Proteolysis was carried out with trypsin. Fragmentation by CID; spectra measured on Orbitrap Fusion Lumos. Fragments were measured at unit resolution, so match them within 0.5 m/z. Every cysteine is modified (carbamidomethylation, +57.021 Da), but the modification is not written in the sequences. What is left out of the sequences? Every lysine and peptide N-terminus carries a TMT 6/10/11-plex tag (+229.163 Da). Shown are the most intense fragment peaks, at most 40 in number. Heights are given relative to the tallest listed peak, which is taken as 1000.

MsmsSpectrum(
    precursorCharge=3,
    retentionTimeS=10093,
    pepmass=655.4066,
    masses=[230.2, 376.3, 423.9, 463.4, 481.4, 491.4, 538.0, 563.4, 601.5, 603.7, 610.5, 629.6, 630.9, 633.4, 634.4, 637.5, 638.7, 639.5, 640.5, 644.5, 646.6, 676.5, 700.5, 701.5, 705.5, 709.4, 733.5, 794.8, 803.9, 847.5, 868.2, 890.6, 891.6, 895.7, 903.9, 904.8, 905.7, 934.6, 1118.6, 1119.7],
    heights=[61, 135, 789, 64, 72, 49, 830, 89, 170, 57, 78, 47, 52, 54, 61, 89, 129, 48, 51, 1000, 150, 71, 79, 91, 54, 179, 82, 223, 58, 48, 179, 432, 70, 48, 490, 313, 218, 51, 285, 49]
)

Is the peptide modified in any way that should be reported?
No reportable modification.

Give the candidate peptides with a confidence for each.
- FGEIVDIDIKK (confidence 99%)

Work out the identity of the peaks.
376.3 (y1) | 423.9 (y3^2) | 481.4 (y4^2) | 538.0 (y5^2) | 563.4 (b3) | 644.5 (y7^2) | 676.5 (b4) | 701.5 (y8^2) | 733.5 (y2) | 794.8 (y10^2) | 890.6 (b6) | 891.6 (b6 isotope) | 1118.6 (b8) | 1119.7 (b8 isotope)

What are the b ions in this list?
b3, b4, b6 and b8.

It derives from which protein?
Msx2-interacting protein (SPEN, Q96T58), residues 461 to 471.

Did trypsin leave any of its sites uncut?
The missed-cleavage count is 1, with no cut after K10.